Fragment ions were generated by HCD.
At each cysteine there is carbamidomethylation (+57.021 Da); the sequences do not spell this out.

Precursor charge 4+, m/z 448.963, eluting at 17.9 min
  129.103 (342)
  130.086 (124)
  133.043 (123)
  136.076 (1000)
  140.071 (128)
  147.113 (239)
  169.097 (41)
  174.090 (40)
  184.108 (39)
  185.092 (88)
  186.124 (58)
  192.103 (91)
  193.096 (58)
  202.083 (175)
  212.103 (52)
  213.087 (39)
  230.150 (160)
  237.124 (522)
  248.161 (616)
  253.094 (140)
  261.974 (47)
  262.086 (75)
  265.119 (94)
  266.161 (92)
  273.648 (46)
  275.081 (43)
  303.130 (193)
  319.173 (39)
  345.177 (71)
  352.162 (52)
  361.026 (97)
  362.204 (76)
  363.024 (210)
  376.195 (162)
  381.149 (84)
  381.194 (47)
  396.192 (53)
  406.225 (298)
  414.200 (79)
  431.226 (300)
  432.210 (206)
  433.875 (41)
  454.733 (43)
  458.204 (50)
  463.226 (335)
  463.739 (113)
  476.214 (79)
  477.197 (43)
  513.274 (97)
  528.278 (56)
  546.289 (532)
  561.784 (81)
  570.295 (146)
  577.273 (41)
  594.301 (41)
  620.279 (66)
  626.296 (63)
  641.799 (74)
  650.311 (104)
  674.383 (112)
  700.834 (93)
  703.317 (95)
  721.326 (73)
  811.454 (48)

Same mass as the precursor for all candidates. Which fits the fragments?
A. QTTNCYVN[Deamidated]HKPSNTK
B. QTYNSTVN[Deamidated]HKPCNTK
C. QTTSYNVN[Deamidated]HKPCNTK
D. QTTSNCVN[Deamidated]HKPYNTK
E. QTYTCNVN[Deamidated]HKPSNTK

Answer: E (QTYTCNVN[Deamidated]HKPSNTK). b and y ions matched to peaks: 10 for A, 4 for B, 3 for C, 3 for D and 13 for E.

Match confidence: 0.98
Assigned peaks:
- 129.103: y1-H2O
- 130.086: y1-NH3
- 133.043: imm(C(cam))
- 136.076: imm(Y)
- 147.113: y1
- 185.092: PS internal
- 202.083: SN internal
- 212.103: b2-H2O
- 213.087: b2-NH3
- 230.150: y2-H2O
- 237.124: TY-CO internal
- 248.161: y2
- 253.094: N[Deamidated]H internal
- 262.086: TC internal
- 265.119: TY internal
- 266.161: HK internal
- 273.648: y5^2+
- 275.081: CN internal
- 303.130: SNT internal
- 345.177: y3-NH3
- 352.162: VN[Deamidated]H internal
- 362.204: y3
- 406.225: y7^2+
- 431.226: y4-H2O
- 432.210: y4-NH3
- 433.875: y11^3+
- 454.733: y8-H2O^2+
- 463.739: y8^2+
- 476.214: b4-H2O
- 477.197: b4-NH3
- 513.274: y9^2+
- 528.278: y5-H2O
- 546.289: y5
- 561.784: y10-NH3^2+
- 570.295: y10^2+
- 641.799: y11-NH3^2+
- 650.311: y11^2+
- 674.383: y6
- 700.834: y12^2+